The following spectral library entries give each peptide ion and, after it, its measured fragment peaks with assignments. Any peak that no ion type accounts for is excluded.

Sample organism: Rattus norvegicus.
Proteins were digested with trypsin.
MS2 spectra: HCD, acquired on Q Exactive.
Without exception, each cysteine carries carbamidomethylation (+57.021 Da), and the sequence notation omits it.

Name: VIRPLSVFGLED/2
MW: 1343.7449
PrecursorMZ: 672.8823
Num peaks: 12
185.165 14 a(2)
213.161 16 b(2)
245.077 91 y(2)-H2O
263.087 11 y(2)
369.259 24 b(3)
666.432 14 b(6)
737.499 13 a(7)
765.496 34 b(7)
912.571 32 b(8)
969.585 100 b(9)
1054.674 48 a(10)
1082.675 52 b(10)
Chance of being right: 99%

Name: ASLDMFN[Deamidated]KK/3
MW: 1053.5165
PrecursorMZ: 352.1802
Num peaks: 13
141.066 11 b(2)-H2O
147.112 88 y(1)
159.077 35 b(2)
244.166 20 a(3)
254.150 14 b(3)-H2O
257.198 16 y(2)-H2O
275.208 98 y(2)
316.150 23 internal SLD
390.237 31 y(3)
394.144 19 internal DMF
537.300 38 y(4)
668.340 38 y(5)
783.371 100 y(6)
Chance of being right: 99%